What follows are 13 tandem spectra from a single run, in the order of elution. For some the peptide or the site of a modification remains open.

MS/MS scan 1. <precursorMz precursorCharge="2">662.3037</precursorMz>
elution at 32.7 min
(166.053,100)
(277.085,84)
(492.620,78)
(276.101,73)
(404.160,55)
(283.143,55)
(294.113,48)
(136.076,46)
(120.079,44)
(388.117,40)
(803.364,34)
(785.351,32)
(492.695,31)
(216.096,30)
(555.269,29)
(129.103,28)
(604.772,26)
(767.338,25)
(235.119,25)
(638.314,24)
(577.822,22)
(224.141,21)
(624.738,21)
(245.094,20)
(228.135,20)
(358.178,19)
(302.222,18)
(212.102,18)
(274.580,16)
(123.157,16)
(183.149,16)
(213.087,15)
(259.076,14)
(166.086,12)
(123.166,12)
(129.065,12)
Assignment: no peptide assigned
Measured neutral mass: 1322.593 Da

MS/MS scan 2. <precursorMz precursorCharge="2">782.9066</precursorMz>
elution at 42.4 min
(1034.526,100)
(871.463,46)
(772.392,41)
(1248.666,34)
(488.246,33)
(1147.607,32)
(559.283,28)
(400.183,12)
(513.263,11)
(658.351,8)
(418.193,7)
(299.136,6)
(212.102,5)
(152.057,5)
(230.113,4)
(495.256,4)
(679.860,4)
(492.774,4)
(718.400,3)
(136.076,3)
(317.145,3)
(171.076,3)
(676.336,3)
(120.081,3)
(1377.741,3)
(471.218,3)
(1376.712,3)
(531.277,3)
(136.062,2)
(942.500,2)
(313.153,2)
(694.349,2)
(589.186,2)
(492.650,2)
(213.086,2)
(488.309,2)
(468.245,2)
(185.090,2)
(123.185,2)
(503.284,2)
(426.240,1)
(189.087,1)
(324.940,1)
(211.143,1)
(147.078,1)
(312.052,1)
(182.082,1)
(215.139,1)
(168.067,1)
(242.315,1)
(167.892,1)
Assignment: STQTLYVNVAPRDT
Probability: 0.99
Modified residues: none
Molecular formula: C67H109N19O24
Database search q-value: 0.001
Protein: Vascular cell adhesion protein 1 (VCAM1, P19320)
Measured neutral mass: 1563.799 Da
Residues the ladder does not order: S1-T2, P11-T14
Matched peaks:
(1034.526,100) y9
(871.463,46) y8
(772.392,41) y7
(1248.666,34) y11
(488.246,33) y4
(1147.607,32) y10
(559.283,28) y5
(400.183,12) b4-H2O
(513.263,11) b5-H2O
(658.351,8) y6
(418.193,7) b4
(299.136,6) b3-H2O
(212.102,5) int. TQ-H2O
(152.057,5) unassigned
(230.113,4) int. TQ
(495.256,4) unassigned
(679.860,4) y12-H2O++
(492.774,4) unassigned
(718.400,3) unassigned
(136.076,3) immonium Y
(317.145,3) b3
(171.076,3) b2-H2O
(676.336,3) b6-H2O
(120.081,3) unassigned
(1377.741,3) unassigned
(471.218,3) y4-NH3
(1376.712,3) y12
(531.277,3) b5
(136.062,2) unassigned
(942.500,2) unassigned
(313.153,2) unassigned
(694.349,2) unassigned
(589.186,2) unassigned
(492.650,2) unassigned
(213.086,2) unassigned
(488.309,2) unassigned
(468.245,2) unassigned
(185.090,2) unassigned
(123.185,2) unassigned
(503.284,2) a5
(426.240,1) unassigned
(189.087,1) b2
(324.940,1) unassigned
(211.143,1) unassigned
(147.078,1) unassigned
(312.052,1) unassigned
(182.082,1) unassigned
(215.139,1) int. TL
(168.067,1) unassigned
(242.315,1) unassigned
(167.892,1) unassigned

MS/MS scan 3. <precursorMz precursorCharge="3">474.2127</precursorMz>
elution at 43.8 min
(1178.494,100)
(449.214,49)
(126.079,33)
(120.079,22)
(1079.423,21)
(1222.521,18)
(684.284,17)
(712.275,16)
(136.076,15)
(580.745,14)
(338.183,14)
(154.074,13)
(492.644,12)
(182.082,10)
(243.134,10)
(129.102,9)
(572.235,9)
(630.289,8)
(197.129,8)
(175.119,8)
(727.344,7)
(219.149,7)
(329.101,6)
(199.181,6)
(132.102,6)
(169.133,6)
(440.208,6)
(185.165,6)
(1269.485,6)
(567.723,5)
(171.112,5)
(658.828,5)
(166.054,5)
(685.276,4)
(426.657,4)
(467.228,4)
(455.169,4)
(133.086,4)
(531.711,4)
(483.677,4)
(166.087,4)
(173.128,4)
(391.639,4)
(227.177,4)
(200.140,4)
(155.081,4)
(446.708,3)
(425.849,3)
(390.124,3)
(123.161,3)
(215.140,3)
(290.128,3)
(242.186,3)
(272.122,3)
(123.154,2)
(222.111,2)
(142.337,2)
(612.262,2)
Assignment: none found
Measured neutral mass: 1419.616 Da

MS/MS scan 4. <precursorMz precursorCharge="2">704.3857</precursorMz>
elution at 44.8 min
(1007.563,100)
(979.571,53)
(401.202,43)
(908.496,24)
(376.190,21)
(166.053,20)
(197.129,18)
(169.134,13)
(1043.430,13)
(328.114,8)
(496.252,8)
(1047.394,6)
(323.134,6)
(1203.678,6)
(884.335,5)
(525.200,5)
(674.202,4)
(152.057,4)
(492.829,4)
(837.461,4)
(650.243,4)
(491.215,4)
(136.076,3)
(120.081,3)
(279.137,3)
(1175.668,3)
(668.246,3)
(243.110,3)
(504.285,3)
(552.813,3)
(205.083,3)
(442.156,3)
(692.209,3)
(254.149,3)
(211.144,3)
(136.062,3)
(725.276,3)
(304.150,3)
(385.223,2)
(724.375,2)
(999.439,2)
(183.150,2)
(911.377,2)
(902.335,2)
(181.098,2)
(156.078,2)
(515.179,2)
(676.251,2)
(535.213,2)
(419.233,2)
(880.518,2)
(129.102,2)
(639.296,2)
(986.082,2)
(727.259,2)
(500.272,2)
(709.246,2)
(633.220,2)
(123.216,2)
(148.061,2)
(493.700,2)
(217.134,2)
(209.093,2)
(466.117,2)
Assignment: LDRPGQGIAVPVGE
Probability: 0.99
Modified residues: none
Molecular formula: C61H102N18O20
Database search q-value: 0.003
Protein: Solute carrier family 38 member 10 (SLC38A10, Q9HBR0)
Measured neutral mass: 1406.757 Da
Residues the ladder does not order: L1-R3, P4-G7
Matched peaks:
(1007.563,100) b10
(979.571,53) a10
(401.202,43) y4
(908.496,24) b9
(376.190,21) unassigned
(166.053,20) unassigned
(197.129,18) int. VP
(169.134,13) int. VP-CO
(1043.430,13) unassigned
(328.114,8) unassigned
(496.252,8) unassigned
(1047.394,6) unassigned
(323.134,6) unassigned
(1203.678,6) b12
(884.335,5) unassigned
(525.200,5) unassigned
(674.202,4) unassigned
(152.057,4) unassigned
(492.829,4) unassigned
(837.461,4) b8
(650.243,4) unassigned
(491.215,4) unassigned
(136.076,3) unassigned
(120.081,3) unassigned
(279.137,3) unassigned
(1175.668,3) unassigned
(668.246,3) unassigned
(243.110,3) int. GQG
(504.285,3) b10++
(552.813,3) b11++
(205.083,3) y2
(442.156,3) unassigned
(692.209,3) unassigned
(254.149,3) int. PVG
(211.144,3) unassigned
(136.062,3) unassigned
(725.276,3) unassigned
(304.150,3) y3
(385.223,2) b3
(724.375,2) b7
(999.439,2) unassigned
(183.150,2) unassigned
(911.377,2) unassigned
(902.335,2) unassigned
(181.098,2) unassigned
(156.078,2) unassigned
(515.179,2) unassigned
(676.251,2) unassigned
(535.213,2) unassigned
(419.233,2) b8++
(880.518,2) unassigned
(129.102,2) unassigned
(639.296,2) unassigned
(986.082,2) unassigned
(727.259,2) unassigned
(500.272,2) y5
(709.246,2) unassigned
(633.220,2) unassigned
(123.216,2) unassigned
(148.061,2) y1
(493.700,2) unassigned
(217.134,2) unassigned
(209.093,2) unassigned
(466.117,2) unassigned

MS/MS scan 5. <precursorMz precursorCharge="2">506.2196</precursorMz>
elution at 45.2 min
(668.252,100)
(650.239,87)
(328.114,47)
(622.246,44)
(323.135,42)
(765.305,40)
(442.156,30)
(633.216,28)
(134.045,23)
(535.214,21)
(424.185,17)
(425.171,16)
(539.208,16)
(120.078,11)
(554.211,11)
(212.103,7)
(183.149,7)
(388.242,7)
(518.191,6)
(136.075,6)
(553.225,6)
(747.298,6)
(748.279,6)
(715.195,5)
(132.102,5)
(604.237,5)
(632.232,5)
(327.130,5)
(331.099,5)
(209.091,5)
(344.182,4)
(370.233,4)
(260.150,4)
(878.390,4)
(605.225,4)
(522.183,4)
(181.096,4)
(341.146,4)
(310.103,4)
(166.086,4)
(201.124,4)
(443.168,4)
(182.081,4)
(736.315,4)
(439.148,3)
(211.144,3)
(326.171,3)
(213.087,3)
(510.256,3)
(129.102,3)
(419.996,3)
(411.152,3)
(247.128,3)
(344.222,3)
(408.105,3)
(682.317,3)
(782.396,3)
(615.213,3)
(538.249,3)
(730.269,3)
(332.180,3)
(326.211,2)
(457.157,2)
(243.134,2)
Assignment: [Gln->pyro-Glu]-QTDPENPDL
Probability: 0.98
Modified residues: cyclisation to pyroglutamate on the N-terminus
Molecular formula: C42H62N10O19
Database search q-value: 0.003
Protein: Pleckstrin homology domain-containing family G member 1 (PLEKHG1, Q9ULL1)
Measured neutral mass: 1010.425 Da
Residues the ladder does not order: Q1-T2
Matched peaks:
(668.252,100) b6
(650.239,87) b6-H2O
(328.114,47) b3
(622.246,44) unassigned
(323.135,42) int. PEN-H2O
(765.305,40) b7
(442.156,30) unassigned
(633.216,28) unassigned
(134.045,23) unassigned
(535.214,21) unassigned
(424.185,17) unassigned
(425.171,16) b4
(539.208,16) unassigned
(120.078,11) unassigned
(554.211,11) b5
(212.103,7) int. NP
(183.149,7) unassigned
(388.242,7) unassigned
(518.191,6) unassigned
(136.075,6) unassigned
(553.225,6) int. PENPD
(747.298,6) b7-H2O
(748.279,6) b7-NH3
(715.195,5) unassigned
(132.102,5) y1
(604.237,5) unassigned
(632.232,5) unassigned
(327.130,5) int. NPD
(331.099,5) unassigned
(209.091,5) unassigned
(344.182,4) y3
(370.233,4) unassigned
(260.150,4) unassigned
(878.390,4) unassigned
(605.225,4) unassigned
(522.183,4) unassigned
(181.096,4) unassigned
(341.146,4) int. PEN
(310.103,4) b3-H2O
(166.086,4) unassigned
(201.124,4) unassigned
(443.168,4) unassigned
(182.081,4) unassigned
(736.315,4) unassigned
(439.148,3) unassigned
(211.144,3) unassigned
(326.171,3) y3-H2O
(213.087,3) b2
(510.256,3) unassigned
(129.102,3) unassigned
(419.996,3) unassigned
(411.152,3) unassigned
(247.128,3) y2
(344.222,3) unassigned
(408.105,3) unassigned
(682.317,3) unassigned
(782.396,3) unassigned
(615.213,3) unassigned
(538.249,3) unassigned
(730.269,3) unassigned
(332.180,3) unassigned
(326.211,2) unassigned
(457.157,2) unassigned
(243.134,2) unassigned

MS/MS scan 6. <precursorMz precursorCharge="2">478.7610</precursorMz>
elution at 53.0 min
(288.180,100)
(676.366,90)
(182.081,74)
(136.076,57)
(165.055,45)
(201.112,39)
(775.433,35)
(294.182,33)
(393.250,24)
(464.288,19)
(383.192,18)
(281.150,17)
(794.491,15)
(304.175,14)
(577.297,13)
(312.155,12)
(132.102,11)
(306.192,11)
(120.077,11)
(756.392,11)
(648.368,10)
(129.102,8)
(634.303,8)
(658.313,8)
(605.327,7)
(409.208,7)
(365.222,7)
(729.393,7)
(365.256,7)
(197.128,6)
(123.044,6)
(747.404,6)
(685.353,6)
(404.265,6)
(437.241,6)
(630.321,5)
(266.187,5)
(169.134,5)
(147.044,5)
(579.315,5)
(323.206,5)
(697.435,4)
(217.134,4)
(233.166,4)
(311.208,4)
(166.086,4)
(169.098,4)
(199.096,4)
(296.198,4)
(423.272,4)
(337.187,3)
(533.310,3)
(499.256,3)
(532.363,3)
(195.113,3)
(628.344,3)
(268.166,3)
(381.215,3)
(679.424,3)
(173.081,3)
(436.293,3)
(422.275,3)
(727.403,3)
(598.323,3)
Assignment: APVDPPVVY
Probability: 0.99
Modified residues: none
Molecular formula: C46H69N9O13
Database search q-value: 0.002
Protein: Polyhomeotic-like protein 3 (PHC3, Q8NDX5)
Measured neutral mass: 955.507 Da
Residues the ladder does not order: A1-P2
Matched peaks:
(288.180,100) unassigned
(676.366,90) b7
(182.081,74) y1
(136.076,57) immonium Y
(165.055,45) unassigned
(201.112,39) unassigned
(775.433,35) b8
(294.182,33) int. PPV
(393.250,24) int. PPVV
(464.288,19) unassigned
(383.192,18) b4
(281.150,17) y2
(794.491,15) unassigned
(304.175,14) unassigned
(577.297,13) b6
(312.155,12) int. PVD
(132.102,11) unassigned
(306.192,11) unassigned
(120.077,11) unassigned
(756.392,11) unassigned
(648.368,10) a7
(129.102,8) unassigned
(634.303,8) unassigned
(658.313,8) unassigned
(605.327,7) int. PVDPPV
(409.208,7) int. PVDP
(365.222,7) unassigned
(729.393,7) unassigned
(365.256,7) unassigned
(197.128,6) unassigned
(123.044,6) unassigned
(747.404,6) unassigned
(685.353,6) unassigned
(404.265,6) unassigned
(437.241,6) unassigned
(630.321,5) unassigned
(266.187,5) unassigned
(169.134,5) unassigned
(147.044,5) unassigned
(579.315,5) unassigned
(323.206,5) unassigned
(697.435,4) unassigned
(217.134,4) unassigned
(233.166,4) unassigned
(311.208,4) unassigned
(166.086,4) unassigned
(169.098,4) b2
(199.096,4) unassigned
(296.198,4) int. PVV
(423.272,4) unassigned
(337.187,3) unassigned
(533.310,3) unassigned
(499.256,3) unassigned
(532.363,3) unassigned
(195.113,3) unassigned
(628.344,3) unassigned
(268.166,3) b3
(381.215,3) unassigned
(679.424,3) unassigned
(173.081,3) unassigned
(436.293,3) unassigned
(422.275,3) unassigned
(727.403,3) unassigned
(598.323,3) unassigned

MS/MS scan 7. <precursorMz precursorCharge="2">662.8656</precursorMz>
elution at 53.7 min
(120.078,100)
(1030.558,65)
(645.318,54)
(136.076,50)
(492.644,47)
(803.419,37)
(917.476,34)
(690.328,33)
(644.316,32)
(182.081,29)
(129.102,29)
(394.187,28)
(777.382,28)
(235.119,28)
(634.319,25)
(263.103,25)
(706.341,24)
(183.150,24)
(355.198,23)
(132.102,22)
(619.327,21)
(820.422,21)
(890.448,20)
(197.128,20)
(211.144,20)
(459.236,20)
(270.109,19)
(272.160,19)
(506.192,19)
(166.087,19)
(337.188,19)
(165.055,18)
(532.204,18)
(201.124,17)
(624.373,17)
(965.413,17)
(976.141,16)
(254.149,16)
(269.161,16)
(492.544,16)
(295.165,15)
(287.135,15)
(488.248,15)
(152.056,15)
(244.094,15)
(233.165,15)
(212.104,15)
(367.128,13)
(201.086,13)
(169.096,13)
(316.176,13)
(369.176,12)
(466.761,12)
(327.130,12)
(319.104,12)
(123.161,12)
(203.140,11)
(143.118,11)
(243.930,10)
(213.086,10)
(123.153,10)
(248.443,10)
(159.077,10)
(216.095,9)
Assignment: unknown
Measured neutral mass: 1323.717 Da

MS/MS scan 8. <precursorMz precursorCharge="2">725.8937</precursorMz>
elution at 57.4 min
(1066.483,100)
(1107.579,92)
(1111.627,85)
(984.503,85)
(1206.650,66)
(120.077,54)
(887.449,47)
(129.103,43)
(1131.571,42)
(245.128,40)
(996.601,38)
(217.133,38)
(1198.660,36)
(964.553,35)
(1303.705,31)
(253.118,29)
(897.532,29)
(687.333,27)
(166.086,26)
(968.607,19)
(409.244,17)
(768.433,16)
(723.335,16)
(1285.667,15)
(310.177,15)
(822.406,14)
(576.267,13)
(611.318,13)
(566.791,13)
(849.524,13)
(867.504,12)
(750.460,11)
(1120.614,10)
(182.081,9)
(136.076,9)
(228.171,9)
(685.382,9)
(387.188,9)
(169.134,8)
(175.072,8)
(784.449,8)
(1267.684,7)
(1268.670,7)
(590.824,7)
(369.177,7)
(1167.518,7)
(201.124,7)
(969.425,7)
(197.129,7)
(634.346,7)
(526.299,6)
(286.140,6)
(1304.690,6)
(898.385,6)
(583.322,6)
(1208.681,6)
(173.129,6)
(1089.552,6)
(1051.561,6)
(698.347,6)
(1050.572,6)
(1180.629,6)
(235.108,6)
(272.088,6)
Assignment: FPVGQRVLVDSSF
Probability: 0.99
Modified residues: none
Molecular formula: C67H103N17O19
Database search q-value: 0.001
Protein: Cleavage and polyadenylation specificity factor subunit 1 (CPSF1, Q10570)
Measured neutral mass: 1449.773 Da
Residues the ladder does not order: G4-R6
Matched peaks:
(1066.483,100) unassigned
(1107.579,92) y10
(1111.627,85) b10
(984.503,85) unassigned
(1206.650,66) y11
(120.077,54) unassigned
(887.449,47) unassigned
(129.103,43) unassigned
(1131.571,42) unassigned
(245.128,40) b2
(996.601,38) b9
(217.133,38) a2
(1198.660,36) b11
(964.553,35) unassigned
(1303.705,31) y12
(253.118,29) y2
(897.532,29) b8
(687.333,27) unassigned
(166.086,26) y1
(968.607,19) a9
(409.244,17) unassigned
(768.433,16) unassigned
(723.335,16) unassigned
(1285.667,15) unassigned
(310.177,15) unassigned
(822.406,14) unassigned
(576.267,13) unassigned
(611.318,13) unassigned
(566.791,13) unassigned
(849.524,13) unassigned
(867.504,12) unassigned
(750.460,11) unassigned
(1120.614,10) unassigned
(182.081,9) unassigned
(136.076,9) unassigned
(228.171,9) unassigned
(685.382,9) b6
(387.188,9) unassigned
(169.134,8) int. PV-CO
(175.072,8) int. SS
(784.449,8) b7
(1267.684,7) b12-H2O
(1268.670,7) b12-NH3
(590.824,7) b11-H2O++
(369.177,7) unassigned
(1167.518,7) unassigned
(201.124,7) unassigned
(969.425,7) unassigned
(197.129,7) int. PV
(634.346,7) b12-H2O++
(526.299,6) unassigned
(286.140,6) unassigned
(1304.690,6) unassigned
(898.385,6) unassigned
(583.322,6) unassigned
(1208.681,6) unassigned
(173.129,6) unassigned
(1089.552,6) unassigned
(1051.561,6) unassigned
(698.347,6) unassigned
(1050.572,6) unassigned
(1180.629,6) unassigned
(235.108,6) y2-H2O
(272.088,6) unassigned

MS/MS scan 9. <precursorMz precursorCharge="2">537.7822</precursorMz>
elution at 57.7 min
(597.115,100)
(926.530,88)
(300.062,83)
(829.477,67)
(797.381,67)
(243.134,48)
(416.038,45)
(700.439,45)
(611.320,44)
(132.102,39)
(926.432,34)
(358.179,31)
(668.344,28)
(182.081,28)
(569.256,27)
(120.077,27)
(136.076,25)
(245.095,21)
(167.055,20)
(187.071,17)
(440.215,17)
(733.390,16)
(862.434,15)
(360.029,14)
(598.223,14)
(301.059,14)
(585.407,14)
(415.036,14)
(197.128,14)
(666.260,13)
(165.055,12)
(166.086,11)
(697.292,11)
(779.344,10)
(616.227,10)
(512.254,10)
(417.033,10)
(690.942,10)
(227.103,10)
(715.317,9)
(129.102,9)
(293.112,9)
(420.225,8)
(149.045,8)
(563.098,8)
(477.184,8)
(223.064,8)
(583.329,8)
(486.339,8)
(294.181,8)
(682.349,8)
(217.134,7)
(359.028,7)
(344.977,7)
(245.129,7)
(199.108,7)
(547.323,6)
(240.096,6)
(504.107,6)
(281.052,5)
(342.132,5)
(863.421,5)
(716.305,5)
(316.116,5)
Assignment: no confident match
Measured neutral mass: 1073.550 Da
Part of the spectrum fits: FPEDVVRVI (2+), giving y1 (132.102); b2 (245.129); y4 (486.339); y5 (585.407); y6 (700.439); y7 (829.477); y8 (926.530)

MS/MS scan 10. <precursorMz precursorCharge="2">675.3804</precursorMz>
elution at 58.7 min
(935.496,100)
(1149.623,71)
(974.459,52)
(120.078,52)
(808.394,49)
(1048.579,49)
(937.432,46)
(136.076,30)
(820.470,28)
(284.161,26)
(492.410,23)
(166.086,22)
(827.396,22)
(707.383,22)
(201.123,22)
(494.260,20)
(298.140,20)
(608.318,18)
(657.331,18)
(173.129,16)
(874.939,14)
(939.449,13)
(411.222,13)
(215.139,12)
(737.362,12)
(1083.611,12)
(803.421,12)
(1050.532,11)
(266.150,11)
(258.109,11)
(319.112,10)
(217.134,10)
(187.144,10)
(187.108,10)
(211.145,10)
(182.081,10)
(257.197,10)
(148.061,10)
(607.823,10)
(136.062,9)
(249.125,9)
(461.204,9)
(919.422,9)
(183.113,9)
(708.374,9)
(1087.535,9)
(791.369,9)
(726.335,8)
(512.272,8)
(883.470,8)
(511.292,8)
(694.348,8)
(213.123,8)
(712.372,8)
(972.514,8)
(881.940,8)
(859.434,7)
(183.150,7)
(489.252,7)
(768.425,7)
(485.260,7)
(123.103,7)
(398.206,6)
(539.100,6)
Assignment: VTTLDIVRANTF
Probability: 0.99
Modified residues: none
Molecular formula: C60H100N16O19
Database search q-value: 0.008
Protein: Malate dehydrogenase, mitochondrial (MDH2, P40926)
Measured neutral mass: 1348.746 Da
Residues the ladder does not order: V1-T2, R8-N10
Matched peaks:
(935.496,100) y8
(1149.623,71) y10
(974.459,52) unassigned
(120.078,52) immonium F
(808.394,49) unassigned
(1048.579,49) y9
(937.432,46) unassigned
(136.076,30) unassigned
(820.470,28) y7
(284.161,26) b3-H2O
(492.410,23) unassigned
(166.086,22) y1
(827.396,22) unassigned
(707.383,22) y6
(201.123,22) b2
(494.260,20) unassigned
(298.140,20) unassigned
(608.318,18) y5
(657.331,18) unassigned
(173.129,16) a2
(874.939,14) unassigned
(939.449,13) unassigned
(411.222,13) unassigned
(215.139,12) int. TL
(737.362,12) unassigned
(1083.611,12) b10
(803.421,12) unassigned
(1050.532,11) unassigned
(266.150,11) unassigned
(258.109,11) unassigned
(319.112,10) unassigned
(217.134,10) unassigned
(187.144,10) int. TL-CO
(187.108,10) unassigned
(211.145,10) unassigned
(182.081,10) unassigned
(257.197,10) unassigned
(148.061,10) unassigned
(607.823,10) unassigned
(136.062,9) unassigned
(249.125,9) y2-H2O
(461.204,9) unassigned
(919.422,9) unassigned
(183.113,9) b2-H2O
(708.374,9) unassigned
(1087.535,9) unassigned
(791.369,9) unassigned
(726.335,8) unassigned
(512.272,8) b5-H2O
(883.470,8) unassigned
(511.292,8) unassigned
(694.348,8) unassigned
(213.123,8) unassigned
(712.372,8) unassigned
(972.514,8) unassigned
(881.940,8) unassigned
(859.434,7) unassigned
(183.150,7) unassigned
(489.252,7) unassigned
(768.425,7) unassigned
(485.260,7) unassigned
(123.103,7) unassigned
(398.206,6) unassigned
(539.100,6) unassigned

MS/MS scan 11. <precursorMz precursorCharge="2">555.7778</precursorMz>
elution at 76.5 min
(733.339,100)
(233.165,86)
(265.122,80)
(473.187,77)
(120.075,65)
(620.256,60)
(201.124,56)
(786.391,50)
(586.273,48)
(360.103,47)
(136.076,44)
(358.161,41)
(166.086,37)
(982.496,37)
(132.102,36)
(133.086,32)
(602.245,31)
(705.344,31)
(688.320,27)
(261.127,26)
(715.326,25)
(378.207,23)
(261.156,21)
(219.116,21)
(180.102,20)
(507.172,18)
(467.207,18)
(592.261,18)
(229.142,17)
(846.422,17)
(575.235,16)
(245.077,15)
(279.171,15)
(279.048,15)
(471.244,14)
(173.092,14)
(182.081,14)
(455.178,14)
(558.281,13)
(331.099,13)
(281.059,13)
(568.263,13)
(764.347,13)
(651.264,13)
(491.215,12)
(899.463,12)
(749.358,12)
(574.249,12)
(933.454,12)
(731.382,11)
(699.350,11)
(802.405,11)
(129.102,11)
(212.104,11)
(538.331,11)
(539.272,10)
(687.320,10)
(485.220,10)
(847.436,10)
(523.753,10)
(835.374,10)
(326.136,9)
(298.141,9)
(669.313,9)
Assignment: LFDDELLM[Oxidation]V
Probability: 0.90
Modified residues: oxidation on M8
Molecular formula: C50H79N9O17S
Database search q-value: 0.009
Protein: Gasdermin-E (GSDME, O60443)
Measured neutral mass: 1109.541 Da
Residues the ladder does not order: L1-F2, M8-V9
Matched peaks:
(733.339,100) b6
(233.165,86) a2
(265.122,80) y2
(473.187,77) int. DDEL
(120.075,65) unassigned
(620.256,60) b5
(201.124,56) y2-CH4SO
(786.391,50) y7-CH4SO
(586.273,48) unassigned
(360.103,47) int. DDE
(136.076,44) unassigned
(358.161,41) int. DEL
(166.086,37) unassigned
(982.496,37) unassigned
(132.102,36) unassigned
(133.086,32) unassigned
(602.245,31) b5-H2O
(705.344,31) a6
(688.320,27) unassigned
(261.127,26) unassigned
(715.326,25) b6-H2O
(378.207,23) y3
(261.156,21) b2
(219.116,21) unassigned
(180.102,20) unassigned
(507.172,18) int. FDDE
(467.207,18) unassigned
(592.261,18) a5
(229.142,17) unassigned
(846.422,17) b7
(575.235,16) unassigned
(245.077,15) unassigned
(279.171,15) unassigned
(279.048,15) unassigned
(471.244,14) int. DELL
(173.092,14) unassigned
(182.081,14) unassigned
(455.178,14) unassigned
(558.281,13) unassigned
(331.099,13) unassigned
(281.059,13) unassigned
(568.263,13) unassigned
(764.347,13) unassigned
(651.264,13) unassigned
(491.215,12) b4
(899.463,12) unassigned
(749.358,12) unassigned
(574.249,12) unassigned
(933.454,12) y8-CH4SO
(731.382,11) unassigned
(699.350,11) unassigned
(802.405,11) unassigned
(129.102,11) unassigned
(212.104,11) unassigned
(538.331,11) unassigned
(539.272,10) unassigned
(687.320,10) unassigned
(485.220,10) unassigned
(847.436,10) unassigned
(523.753,10) unassigned
(835.374,10) unassigned
(326.136,9) unassigned
(298.141,9) unassigned
(669.313,9) unassigned

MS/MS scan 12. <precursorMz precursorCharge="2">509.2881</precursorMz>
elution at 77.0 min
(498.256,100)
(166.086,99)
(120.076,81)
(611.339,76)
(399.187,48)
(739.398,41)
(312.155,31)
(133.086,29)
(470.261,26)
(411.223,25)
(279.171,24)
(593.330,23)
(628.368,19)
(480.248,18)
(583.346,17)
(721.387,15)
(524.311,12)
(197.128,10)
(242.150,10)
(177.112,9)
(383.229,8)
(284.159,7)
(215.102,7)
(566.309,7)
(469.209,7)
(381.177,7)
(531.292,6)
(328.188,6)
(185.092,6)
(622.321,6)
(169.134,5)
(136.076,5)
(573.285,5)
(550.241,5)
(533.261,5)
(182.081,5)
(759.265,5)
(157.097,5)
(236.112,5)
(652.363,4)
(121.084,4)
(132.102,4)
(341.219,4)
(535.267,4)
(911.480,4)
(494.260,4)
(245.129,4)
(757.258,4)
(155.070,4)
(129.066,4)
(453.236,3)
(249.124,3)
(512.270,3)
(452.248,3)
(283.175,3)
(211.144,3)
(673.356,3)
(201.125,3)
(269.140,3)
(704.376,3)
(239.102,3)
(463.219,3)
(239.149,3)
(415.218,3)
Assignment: SPVDVLQIF
Probability: 0.98
Modified residues: none
Molecular formula: C48H76N10O14
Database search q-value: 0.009
Protein: Protein mono-ADP-ribosyltransferase PARP4 (PARP4, Q9UKK3)
Measured neutral mass: 1016.562 Da
Residues the ladder does not order: S1-P2
Matched peaks:
(498.256,100) b5
(166.086,99) y1
(120.076,81) unassigned
(611.339,76) b6
(399.187,48) b4
(739.398,41) b7
(312.155,31) int. PVD
(133.086,29) unassigned
(470.261,26) a5
(411.223,25) int. PVDV
(279.171,24) y2
(593.330,23) b6-H2O
(628.368,19) unassigned
(480.248,18) b5-H2O
(583.346,17) a6
(721.387,15) b7-H2O
(524.311,12) int. PVDVL
(197.128,10) int. PV
(242.150,10) int. LQ
(177.112,9) unassigned
(383.229,8) unassigned
(284.159,7) b3
(215.102,7) int. VD
(566.309,7) unassigned
(469.209,7) unassigned
(381.177,7) b4-H2O
(531.292,6) unassigned
(328.188,6) int. DVL
(185.092,6) b2
(622.321,6) unassigned
(169.134,5) int. PV-CO
(136.076,5) unassigned
(573.285,5) unassigned
(550.241,5) unassigned
(533.261,5) unassigned
(182.081,5) unassigned
(759.265,5) unassigned
(157.097,5) a2
(236.112,5) unassigned
(652.363,4) int. PVDVLQ
(121.084,4) unassigned
(132.102,4) unassigned
(341.219,4) int. VLQ
(535.267,4) unassigned
(911.480,4) unassigned
(494.260,4) unassigned
(245.129,4) unassigned
(757.258,4) unassigned
(155.070,4) unassigned
(129.066,4) unassigned
(453.236,3) unassigned
(249.124,3) unassigned
(512.270,3) unassigned
(452.248,3) unassigned
(283.175,3) unassigned
(211.144,3) unassigned
(673.356,3) unassigned
(201.125,3) unassigned
(269.140,3) unassigned
(704.376,3) unassigned
(239.102,3) unassigned
(463.219,3) unassigned
(239.149,3) unassigned
(415.218,3) unassigned

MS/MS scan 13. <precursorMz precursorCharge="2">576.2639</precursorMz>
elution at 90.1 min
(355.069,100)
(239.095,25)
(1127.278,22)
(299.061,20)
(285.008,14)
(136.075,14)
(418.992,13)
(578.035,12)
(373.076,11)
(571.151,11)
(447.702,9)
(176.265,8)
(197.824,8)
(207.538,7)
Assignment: unidentified
Measured neutral mass: 1150.513 Da

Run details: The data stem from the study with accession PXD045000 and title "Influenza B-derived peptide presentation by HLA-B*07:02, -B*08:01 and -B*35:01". Organism of origin: Homo sapiens. No protease digestion was performed before the peptides were measured. Instrument = Q Exactive.